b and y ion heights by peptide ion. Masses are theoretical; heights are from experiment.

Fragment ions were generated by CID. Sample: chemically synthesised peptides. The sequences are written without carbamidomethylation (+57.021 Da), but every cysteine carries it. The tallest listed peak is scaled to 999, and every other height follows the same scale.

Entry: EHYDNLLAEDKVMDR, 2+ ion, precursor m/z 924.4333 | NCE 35
mz:267.109 ab:10 [b_2]
mz:421.186 ab:20 [y_3]
mz:430.172 ab:20 [b_3]
mz:478.727 ab:10 [b_8 2+]
mz:520.255 ab:30 [y_4]
mz:543.249 ab:10 [b_9 2+]
mz:545.199 ab:20 [b_4]
mz:600.762 ab:20 [b_10 2+]
mz:648.350 ab:70 [y_5]
mz:652.337 ab:10 [y_11 2+]
mz:664.810 ab:20 [b_11 2+]
mz:709.851 ab:20 [y_12 2+]
mz:714.344 ab:30 [b_12 2+]
mz:763.377 ab:70 [y_6]
mz:772.326 ab:30 [b_6]
mz:779.864 ab:20 [b_13 2+]
mz:791.383 ab:100 [y_13 2+]
mz:837.377 ab:30 [b_14 2+]
mz:859.912 ab:120 [y_14 2+]
mz:885.410 ab:110 [b_7]
mz:892.419 ab:999 [y_7]
mz:956.447 ab:20 [b_8]
mz:963.456 ab:120 [y_8]
mz:1076.541 ab:100 [y_9]
mz:1085.490 ab:30 [b_9]
mz:1189.625 ab:30 [y_10]
mz:1200.517 ab:30 [b_10]
mz:1303.667 ab:100 [y_11]
mz:1418.694 ab:20 [y_12]
mz:1581.758 ab:30 [y_13]
mz:1673.748 ab:30 [b_14]

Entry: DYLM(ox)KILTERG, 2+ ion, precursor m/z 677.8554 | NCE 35
mz:232.140 ab:45 [y_2]
mz:279.098 ab:136 [b_2]
mz:361.183 ab:91 [y_3]
mz:392.182 ab:136 [b_3]
mz:447.244 ab:91 [b_7 2+]
mz:462.231 ab:318 [y_4]
mz:482.268 ab:182 [y_8 2+]
mz:539.217 ab:500 [b_4]
mz:575.315 ab:818 [y_5]
mz:620.342 ab:999 [y_10 2+]
mz:640.339 ab:272 [b_10 2+]
mz:688.399 ab:545 [y_6]
mz:780.396 ab:227 [b_6]
mz:816.494 ab:363 [y_7]
mz:893.480 ab:136 [b_7]
mz:963.529 ab:136 [y_8]

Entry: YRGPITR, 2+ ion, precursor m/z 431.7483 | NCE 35
mz:175.119 ab:290 [y_1]
mz:243.655 ab:10 [y_4 2+]
mz:276.167 ab:70 [y_2]
mz:320.172 ab:270 [b_2]
mz:344.692 ab:30 [b_6 2+]
mz:350.217 ab:70 [y_6 2+]
mz:377.193 ab:40 [b_3]
mz:389.251 ab:40 [y_3]
mz:474.246 ab:20 [b_4]
mz:486.303 ab:160 [y_4]
mz:543.325 ab:999 [y_5]
mz:587.330 ab:280 [b_5]
mz:688.378 ab:210 [b_6]

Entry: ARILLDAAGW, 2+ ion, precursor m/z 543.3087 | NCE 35
mz:205.097 ab:250 [y_1]
mz:228.146 ab:20 [b_2]
mz:262.119 ab:500 [y_2]
mz:333.156 ab:130 [y_3]
mz:341.230 ab:20 [b_3]
mz:377.235 ab:10 [b_7 2+]
mz:404.193 ab:110 [y_4]
mz:412.753 ab:50 [b_8 2+]
mz:441.264 ab:90 [b_9 2+]
mz:454.314 ab:170 [b_4]
mz:507.790 ab:60 [y_9 2+]
mz:519.220 ab:230 [y_5]
mz:567.398 ab:320 [b_5]
mz:632.304 ab:120 [y_6]
mz:682.425 ab:170 [b_6]
mz:745.388 ab:30 [y_7]
mz:753.462 ab:310 [b_7]
mz:824.499 ab:999 [b_8]
mz:858.472 ab:30 [y_8]
mz:881.520 ab:749 [b_9]

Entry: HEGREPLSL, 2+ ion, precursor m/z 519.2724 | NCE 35
mz:219.134 ab:108 [y_2]
mz:240.619 ab:12 [b_4 2+]
mz:267.109 ab:361 [b_2]
mz:305.141 ab:24 [b_5 2+]
mz:353.667 ab:72 [b_6 2+]
mz:410.209 ab:638 [b_7 2+]
mz:429.271 ab:108 [y_4]
mz:453.725 ab:987 [b_8 2+]
mz:480.231 ab:84 [b_4]
mz:609.274 ab:180 [b_5]
mz:706.327 ab:12 [b_6]
mz:714.414 ab:24 [y_6]
mz:771.436 ab:999 [y_7]
mz:819.411 ab:180 [b_7]
mz:900.479 ab:554 [y_8]
mz:906.443 ab:36 [b_8]

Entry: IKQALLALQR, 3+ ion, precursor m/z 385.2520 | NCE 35
mz:175.119 ab:60 [y_1]
mz:185.626 ab:200 [b_3 2+]
mz:208.634 ab:130 [y_3 2+]
mz:221.145 ab:30 [b_4 2+]
mz:242.186 ab:40 [b_2]
mz:244.153 ab:360 [y_4 2+]
mz:277.687 ab:280 [b_5 2+]
mz:300.695 ab:350 [y_5 2+]
mz:303.178 ab:430 [y_2]
mz:334.229 ab:759 [b_6 2+]
mz:357.237 ab:80 [y_6 2+]
mz:370.245 ab:579 [b_3]
mz:416.262 ab:779 [y_3]
mz:426.289 ab:180 [b_8 2+]
mz:441.282 ab:80 [b_4]
mz:456.785 ab:80 [y_8 2+]
mz:487.299 ab:999 [y_4]
mz:490.319 ab:80 [b_9 2+]
mz:520.832 ab:100 [y_9 2+]
mz:554.366 ab:370 [b_5]
mz:600.383 ab:260 [y_5]
mz:667.450 ab:230 [b_6]
mz:738.487 ab:100 [b_7]

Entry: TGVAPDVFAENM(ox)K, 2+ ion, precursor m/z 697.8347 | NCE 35
mz:258.145 ab:140 [b_3]
mz:329.182 ab:170 [b_4]
mz:408.191 ab:70 [y_3]
mz:533.747 ab:240 [y_9 2+]
mz:537.234 ab:60 [y_4]
mz:541.262 ab:30 [b_6]
mz:569.266 ab:390 [y_10 2+]
mz:608.271 ab:120 [y_5]
mz:618.800 ab:40 [y_11 2+]
mz:640.330 ab:130 [b_7]
mz:755.339 ab:200 [y_6]
mz:787.398 ab:60 [b_8]
mz:854.408 ab:60 [y_7]
mz:858.436 ab:30 [b_9]
mz:969.435 ab:50 [y_8]
mz:987.478 ab:70 [b_10]
mz:1066.487 ab:999 [y_9]
mz:1137.525 ab:210 [y_10]
mz:1248.557 ab:10 [b_12]

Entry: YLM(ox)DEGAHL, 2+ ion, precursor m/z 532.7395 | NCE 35
mz:269.161 ab:60 [y_2]
mz:277.155 ab:220 [b_2]
mz:321.148 ab:40 [y_6 2+]
mz:340.198 ab:20 [y_3]
mz:394.666 ab:180 [y_7 2+]
mz:397.219 ab:160 [y_4]
mz:424.190 ab:170 [b_3]
mz:451.208 ab:210 [y_8 2+]
mz:467.192 ab:210 [b_8 2+]
mz:526.262 ab:40 [y_5]
mz:539.217 ab:30 [b_4]
mz:641.289 ab:440 [y_6]
mz:668.260 ab:40 [b_5]
mz:725.281 ab:20 [b_6]
mz:788.324 ab:999 [y_7]
mz:796.318 ab:20 [b_7]
mz:901.408 ab:50 [y_8]